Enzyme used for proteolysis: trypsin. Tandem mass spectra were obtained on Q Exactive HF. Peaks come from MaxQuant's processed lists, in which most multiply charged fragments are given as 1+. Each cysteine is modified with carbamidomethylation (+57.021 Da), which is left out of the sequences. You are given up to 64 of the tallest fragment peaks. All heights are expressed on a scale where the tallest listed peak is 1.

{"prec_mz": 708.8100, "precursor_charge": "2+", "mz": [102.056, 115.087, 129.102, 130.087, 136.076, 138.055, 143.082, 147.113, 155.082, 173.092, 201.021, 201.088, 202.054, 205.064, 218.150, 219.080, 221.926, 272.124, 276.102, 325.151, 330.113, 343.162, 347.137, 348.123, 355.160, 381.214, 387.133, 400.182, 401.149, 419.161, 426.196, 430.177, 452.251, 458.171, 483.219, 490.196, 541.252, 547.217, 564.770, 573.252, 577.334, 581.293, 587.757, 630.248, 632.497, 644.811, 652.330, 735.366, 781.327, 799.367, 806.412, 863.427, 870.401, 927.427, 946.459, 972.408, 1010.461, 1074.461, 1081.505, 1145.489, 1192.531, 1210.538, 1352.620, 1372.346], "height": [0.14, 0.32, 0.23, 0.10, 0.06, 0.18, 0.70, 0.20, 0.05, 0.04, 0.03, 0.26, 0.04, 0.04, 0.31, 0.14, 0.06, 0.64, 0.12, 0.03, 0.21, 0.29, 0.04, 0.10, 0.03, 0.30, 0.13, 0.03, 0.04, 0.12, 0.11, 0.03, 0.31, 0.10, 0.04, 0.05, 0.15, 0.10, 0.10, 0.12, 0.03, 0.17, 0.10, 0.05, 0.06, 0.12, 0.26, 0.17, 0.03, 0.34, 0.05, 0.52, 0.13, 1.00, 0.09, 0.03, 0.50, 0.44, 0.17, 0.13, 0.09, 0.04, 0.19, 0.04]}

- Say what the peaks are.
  {"y(1) +K": 147.11, "y(2) +A": 218.15, "y(3) +Y": 381.21, "y(4) +A": 452.25, "y(5) +E": 581.29, "y(6) +A": 652.33, "y(7) +M(+15.99)": 799.37, "y(7)++": 400.18, "y(8) +A": 870.40, "y(9) +G": 927.43, "y(10) +M(+15.99)": 1074.46, "y(11) +A": 1145.49, "y(11)++": 573.25, "b(2) +AA": 143.08, "b(3) +E": 272.12, "b(4) +A": 343.16, "b(5) +M(+15.99)": 490.20, "b(6) +G": 547.22, "y(1)-H2O": 129.10, "y(1)-NH3": 130.09, "y(7)-CH4SO": 735.37, "y(9)-CH4SO": 863.43, "y(10)-CH4SO": 1010.46, "y(11)-CH4SO": 1081.51, "y(11)-CH4SO++": 541.25, "y(12)-CH4SO": 1210.54, "b(4)-H2O": 325.15, "b(5)-CH4SO": 426.20, "b(6)-CH4SO": 483.22, "b(11)-CH4SO": 972.41, "a(2)": 115.09, "internal AE-CO": 173.09, "internal AE": 201.09, "internal M(+15.99)G": 205.06, "internal AM(+15.99)": 219.08, "internal AM(+15.99)G": 276.10, "internal EAM(+15.99)-H2O": 330.11, "internal AM(+15.99)GA": 347.14, "internal EAM(+15.99)": 348.12, "internal AEAM(+15.99)": 419.16, "immonium E": 102.06, "immonium Y": 136.08}

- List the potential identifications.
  {"AAEAM(+15.99)GAM(+15.99)AEAYAK": "99%"}

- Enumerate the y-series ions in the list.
  y1, y2, y3, y4, y5, y6, y7, y8, y9, y10 and y11.